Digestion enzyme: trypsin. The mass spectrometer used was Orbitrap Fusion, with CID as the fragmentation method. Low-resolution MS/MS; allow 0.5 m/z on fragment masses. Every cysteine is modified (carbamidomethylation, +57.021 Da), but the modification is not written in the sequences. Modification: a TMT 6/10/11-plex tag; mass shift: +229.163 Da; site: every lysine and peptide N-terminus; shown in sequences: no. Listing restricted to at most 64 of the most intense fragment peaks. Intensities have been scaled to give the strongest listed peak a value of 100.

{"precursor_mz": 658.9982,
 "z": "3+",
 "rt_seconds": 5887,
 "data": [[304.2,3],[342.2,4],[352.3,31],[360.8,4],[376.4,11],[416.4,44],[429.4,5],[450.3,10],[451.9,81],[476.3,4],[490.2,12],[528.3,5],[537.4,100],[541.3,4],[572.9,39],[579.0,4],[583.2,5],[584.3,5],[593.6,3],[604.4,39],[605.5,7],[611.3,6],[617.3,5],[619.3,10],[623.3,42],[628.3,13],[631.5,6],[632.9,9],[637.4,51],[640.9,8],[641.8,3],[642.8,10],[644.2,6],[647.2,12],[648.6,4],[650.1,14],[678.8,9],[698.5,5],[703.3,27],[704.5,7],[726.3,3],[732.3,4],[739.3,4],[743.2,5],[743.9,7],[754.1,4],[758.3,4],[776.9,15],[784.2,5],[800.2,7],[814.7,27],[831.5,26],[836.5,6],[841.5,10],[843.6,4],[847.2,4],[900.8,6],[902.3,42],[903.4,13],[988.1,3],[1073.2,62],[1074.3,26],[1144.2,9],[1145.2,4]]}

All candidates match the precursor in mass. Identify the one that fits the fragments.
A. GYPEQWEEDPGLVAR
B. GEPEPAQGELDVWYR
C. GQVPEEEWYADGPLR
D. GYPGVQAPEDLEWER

The answer is D.

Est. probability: 0.99
Fragment assignments:
304.2 y2
352.3 b5^2
416.4 b6^2
450.3 b2
451.9 b7^2
490.2 y3
537.4 y8^2
572.9 y9^2
604.4 b4
605.5 b4 iso1
619.3 y4
628.3 y10-NH3^2 or y10-H2O^2
678.8 b11^2
703.3 b5
704.5 b5 iso1
732.3 y5
831.5 b6